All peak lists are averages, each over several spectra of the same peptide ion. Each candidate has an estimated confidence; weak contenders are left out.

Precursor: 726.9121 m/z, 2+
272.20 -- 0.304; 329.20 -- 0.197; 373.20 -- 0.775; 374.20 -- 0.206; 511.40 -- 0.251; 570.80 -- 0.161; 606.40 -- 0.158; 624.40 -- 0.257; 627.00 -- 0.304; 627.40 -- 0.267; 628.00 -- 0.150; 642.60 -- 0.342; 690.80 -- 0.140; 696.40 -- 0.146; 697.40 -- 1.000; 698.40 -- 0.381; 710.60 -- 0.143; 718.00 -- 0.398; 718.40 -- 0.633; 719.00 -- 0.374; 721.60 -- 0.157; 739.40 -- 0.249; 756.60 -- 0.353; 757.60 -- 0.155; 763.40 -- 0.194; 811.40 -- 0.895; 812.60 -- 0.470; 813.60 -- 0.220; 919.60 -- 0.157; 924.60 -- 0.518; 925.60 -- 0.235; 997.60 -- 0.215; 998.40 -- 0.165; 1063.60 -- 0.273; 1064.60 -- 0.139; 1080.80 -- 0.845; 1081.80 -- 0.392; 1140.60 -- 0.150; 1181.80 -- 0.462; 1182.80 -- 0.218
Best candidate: SILSQINPNLTPR
Match confidence: confident
Close rivals: -
Elemental formula: C63H109N19O20 | Calculated mass: 1451.8096 Da | Bonds covered: 7 of 12 | Protein match: Zygote arrest protein 1 (zar1, Q7T3T8) | Residues: 56-68 | Taxon: Danio rerio
Peak labels: 272.20 y2; 373.20 y3; 697.40 y6; 811.40 y7; 924.60 y8; 570.80 y10^2+; 627.00 y11^2+; 642.60 b6; 756.60 b7; 1080.80 b10; 1181.80 b11; 511.40 b5-H2O; 624.40 b6-H2O; 739.40 b7-NH3; 1063.60 b10-NH3; 718.40 precursor-H2O^2+; 374.20 y3 13C; 698.40 y6 13C; 757.60 b7 13C; 812.60 y7 13C; 925.60 y8 13C; 1064.60 b10-NH3 13C; 1081.80 b10 13C; 1182.80 b11 13C

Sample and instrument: The sample material stems from Danio rerio. Fragmentation | CID. The fragment scans are low resolution (about ±0.5 m/z).